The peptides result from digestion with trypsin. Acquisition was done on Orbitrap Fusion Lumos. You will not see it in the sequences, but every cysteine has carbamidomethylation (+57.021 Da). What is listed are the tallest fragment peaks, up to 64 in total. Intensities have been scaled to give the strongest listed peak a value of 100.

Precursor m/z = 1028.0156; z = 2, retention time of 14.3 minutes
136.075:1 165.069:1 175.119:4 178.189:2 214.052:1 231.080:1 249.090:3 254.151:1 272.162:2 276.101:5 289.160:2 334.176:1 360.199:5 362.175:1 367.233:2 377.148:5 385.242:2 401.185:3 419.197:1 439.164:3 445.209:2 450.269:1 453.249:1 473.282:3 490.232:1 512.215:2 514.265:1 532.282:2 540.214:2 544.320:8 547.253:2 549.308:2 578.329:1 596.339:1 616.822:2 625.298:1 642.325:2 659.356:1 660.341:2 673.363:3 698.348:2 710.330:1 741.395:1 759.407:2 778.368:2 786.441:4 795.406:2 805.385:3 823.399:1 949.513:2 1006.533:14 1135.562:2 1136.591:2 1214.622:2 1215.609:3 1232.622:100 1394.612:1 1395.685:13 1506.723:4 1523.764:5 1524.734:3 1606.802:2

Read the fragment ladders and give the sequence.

The neutral mass is 2054.017 Da for the 2+ precursor at m/z 1028.0156.

The y-ion series, read from the C-terminus, with a start of 19.018 (water plus a proton):
y1 175.119: +156.101 = R
y2 289.160: +114.041 = N
y3 360.199: +71.039 = A
y4 473.282: +113.083 = L/I
y5 544.320: +71.038 = A
y6 673.363: +129.043 = E
y7 786.441: +113.078 = L/I
y8 949.513: +163.072 = Y
y9 1006.533: +57.020 = G
y10 1135.562: +129.029 = E
y11 1232.622: +97.060 = P
y12 1395.685: +163.063 = Y
Subtract the last y ion from the whole peptide (MH+): 659.34 = an unread stretch

b ions, from the N-terminus, starting at a proton (1.007):
b 385.242: +384.235 = an unread stretch
b 532.282: +147.040 = M(+15.99)
b 660.341: +128.059 = Q
b 823.399: +163.058 = Y

So far the sequence reads [gap 384.235]M[Oxidation]QYPEGYLEALANR, with masses in place of the unread parts. Leu and Ile weigh the same, so both are written L.

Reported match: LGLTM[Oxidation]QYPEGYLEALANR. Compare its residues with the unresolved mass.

Gap 384.235 -> LGLT (384.237)
Its calculated mass is 2054.014 Da, and the precursor gives 2054.017.

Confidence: 98%
Peak labels: 1232.622: y11, 1006.533: y9, 1395.685: y12, 544.320: y5, 360.199: y3, 1523.764: y13, 377.148: int. TM[Oxidation]Q, 276.101: int. M[Oxidation]Q, 786.441: y7, 1506.723: y13-NH3, 175.119: y1, 473.282: y4, 673.363: y6, 249.090: int. TM[Oxidation], 805.385: b7-H2O, 1215.609: y11-NH3, 439.164: int. M[Oxidation]QY, 289.160: y2, 367.233: b4-H2O, 1135.562: y10, 949.513: y8, 698.348: y12²⁺, 532.282: b5, 795.406: a7, 540.214: int. TM[Oxidation]QY, 660.341: b6, 385.242: b4, 759.407: b7-CH4SO, 642.325: b6-H2O, 272.162: int. GLT, 1214.622: y11-H2O, 616.822: y11²⁺, 514.265: b5-H2O, 596.339: b6-CH4SO, 419.197: int. GLTM[Oxidation], 823.399: b7, 136.075: imm(Y), 334.176: int. GYL, 231.080: int. TM[Oxidation]-H2O, 254.151: int. GLT-H2O, 362.175: int. LTM[Oxidation], 490.232: int. LTM[Oxidation]Q